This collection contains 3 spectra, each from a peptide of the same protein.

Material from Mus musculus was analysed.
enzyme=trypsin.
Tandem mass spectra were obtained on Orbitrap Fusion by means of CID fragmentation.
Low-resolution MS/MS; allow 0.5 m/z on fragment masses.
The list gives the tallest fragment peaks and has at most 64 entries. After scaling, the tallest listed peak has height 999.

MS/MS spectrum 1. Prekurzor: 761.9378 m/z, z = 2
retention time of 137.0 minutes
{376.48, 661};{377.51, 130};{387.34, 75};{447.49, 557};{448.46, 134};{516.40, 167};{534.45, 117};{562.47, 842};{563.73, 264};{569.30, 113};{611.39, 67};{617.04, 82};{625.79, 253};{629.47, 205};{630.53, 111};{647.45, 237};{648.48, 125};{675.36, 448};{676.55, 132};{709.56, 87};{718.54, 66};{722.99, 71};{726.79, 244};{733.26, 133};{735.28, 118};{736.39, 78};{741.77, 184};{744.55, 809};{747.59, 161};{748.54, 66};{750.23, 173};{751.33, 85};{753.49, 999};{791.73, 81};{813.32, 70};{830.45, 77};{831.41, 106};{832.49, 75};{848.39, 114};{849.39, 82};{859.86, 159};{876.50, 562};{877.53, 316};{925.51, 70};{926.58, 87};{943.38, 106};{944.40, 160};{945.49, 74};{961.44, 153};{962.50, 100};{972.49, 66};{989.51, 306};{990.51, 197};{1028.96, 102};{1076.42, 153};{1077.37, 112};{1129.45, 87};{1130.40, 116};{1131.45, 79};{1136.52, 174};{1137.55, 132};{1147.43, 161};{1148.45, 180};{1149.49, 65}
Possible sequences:
1. SSVLFLNSLDAK[TMT6plex] | 0.99
Fragment annotation: 376.48 (y1); 377.51 (y1 iso1); 387.34 (b4); 447.49 (y2); 448.46 (y2 iso1); 516.40 (b5-18); 534.45 (b5); 562.47 (y3); 629.47 (b6-18); 630.53 (b6-18 iso1); 647.45 (b6); 648.48 (b6 iso1); 675.36 (y4); 676.55 (y4 iso1); 718.54 (y11(2+)); 830.45 (b8-18); 831.41 (b8-17); 848.39 (b8); 876.50 (y6); 877.53 (y6 iso1); 944.40 (b9-17); 945.49 (b9-17 iso1); 961.44 (b9); 962.50 (b9 iso1); 972.49 (y7-17); 989.51 (y7); 990.51 (y7 iso1); 1076.42 (b10); 1077.37 (b10 iso1); 1136.52 (y8); 1137.55 (y8 iso1); 1147.43 (b11)

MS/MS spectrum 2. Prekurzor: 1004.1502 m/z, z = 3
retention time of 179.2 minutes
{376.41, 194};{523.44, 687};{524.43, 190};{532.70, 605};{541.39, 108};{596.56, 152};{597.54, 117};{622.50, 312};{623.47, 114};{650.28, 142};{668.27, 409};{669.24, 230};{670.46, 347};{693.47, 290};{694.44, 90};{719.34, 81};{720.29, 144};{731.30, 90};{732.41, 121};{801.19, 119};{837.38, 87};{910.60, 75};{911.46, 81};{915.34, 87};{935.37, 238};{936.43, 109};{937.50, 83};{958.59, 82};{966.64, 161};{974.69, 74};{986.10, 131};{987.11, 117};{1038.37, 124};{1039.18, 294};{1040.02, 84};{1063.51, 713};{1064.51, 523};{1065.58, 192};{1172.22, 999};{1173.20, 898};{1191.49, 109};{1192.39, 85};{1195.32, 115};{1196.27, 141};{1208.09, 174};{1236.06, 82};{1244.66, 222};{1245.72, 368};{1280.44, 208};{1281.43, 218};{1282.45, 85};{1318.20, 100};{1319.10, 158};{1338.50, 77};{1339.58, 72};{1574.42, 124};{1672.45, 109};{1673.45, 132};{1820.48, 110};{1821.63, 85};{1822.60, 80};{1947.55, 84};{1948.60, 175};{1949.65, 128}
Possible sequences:
1. FDC[Carbamidomethyl]SSAPGIC[Carbamidomethyl]SDLYVFQPC[Carbamidomethyl]LAVFK[TMT6plex] | 0.99
Fragment annotation: 376.41 (y1); 523.44 (y2); 524.43 (y2 iso1); 532.70 (y7(2+)); 596.56 (y8(2+)); 622.50 (y3); 623.47 (y3 iso1); 650.28 (b6-18); 668.27 (b6); 669.24 (b6 iso1); 693.47 (y4); 694.44 (y4 iso1); 801.19 (y11(2+)); 910.60 (b16(2+)); 915.34 (y13(2+)); 935.37 (b9); 936.43 (b9 iso1); 958.59 (y14(2+)); 966.64 (y6); 974.69 (b17(2+)); 1063.51 (y7); 1064.51 (y7 iso1); 1172.22 (y18(2+)); 1195.32 (b21(2+)); 1208.09 (y19(2+)); 1244.66 (b22(2+)); 1318.20 (b23(2+))

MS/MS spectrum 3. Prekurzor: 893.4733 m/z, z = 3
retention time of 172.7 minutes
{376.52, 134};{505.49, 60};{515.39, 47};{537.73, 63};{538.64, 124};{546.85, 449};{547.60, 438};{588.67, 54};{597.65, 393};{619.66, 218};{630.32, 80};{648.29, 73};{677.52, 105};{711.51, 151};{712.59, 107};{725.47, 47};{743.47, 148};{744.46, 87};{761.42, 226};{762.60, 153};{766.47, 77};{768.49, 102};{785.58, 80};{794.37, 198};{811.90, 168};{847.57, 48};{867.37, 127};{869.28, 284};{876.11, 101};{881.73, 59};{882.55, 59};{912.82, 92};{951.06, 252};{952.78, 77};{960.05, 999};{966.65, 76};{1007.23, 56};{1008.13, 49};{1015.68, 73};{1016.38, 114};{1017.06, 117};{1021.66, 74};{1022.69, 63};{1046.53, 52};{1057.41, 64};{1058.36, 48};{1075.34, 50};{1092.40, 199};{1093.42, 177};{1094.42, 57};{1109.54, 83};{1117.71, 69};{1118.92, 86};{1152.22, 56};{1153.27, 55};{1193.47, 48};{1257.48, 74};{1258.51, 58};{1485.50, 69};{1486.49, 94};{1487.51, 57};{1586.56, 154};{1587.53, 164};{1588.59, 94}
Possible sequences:
1. SWGLGFLPQASIDLTPQTFNEK[TMT6plex] | 0.99
Fragment annotation: 546.85 (y7(2+)); 597.65 (y8(2+)); 630.32 (b6-18); 648.29 (b6); 711.51 (y10(2+)); 743.47 (b14(2+) or b7-18); 761.42 (b7); 766.47 (y4); 794.37 (b15(2+)); 811.90 (y12(2+)); 867.37 (y5); 1016.38 (y16(2+)); 1021.66 (b19-18(2+)); 1057.41 (b10); 1058.36 (b10 iso1); 1092.40 (y7); 1109.54 (y18-17(2+) or y18-18(2+)); 1152.22 (b21(2+)); 1193.47 (y8); 1257.48 (b12); 1258.51 (b12 iso1); 1586.56 (b15); 1587.53 (b15 iso1)

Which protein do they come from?
DnaJ homolog subfamily C member 10 (Dnajc10, Q9DC23).

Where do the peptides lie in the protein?
SSVLFLNSLDAK (326-337), FDCSSAPGICSDLYVFQPCLAVFK (401-424), SWGLGFLPQASIDLTPQTFNEK (662-683).

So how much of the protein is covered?
The sequence coverage is 58 of 793 residues, equal to 7%.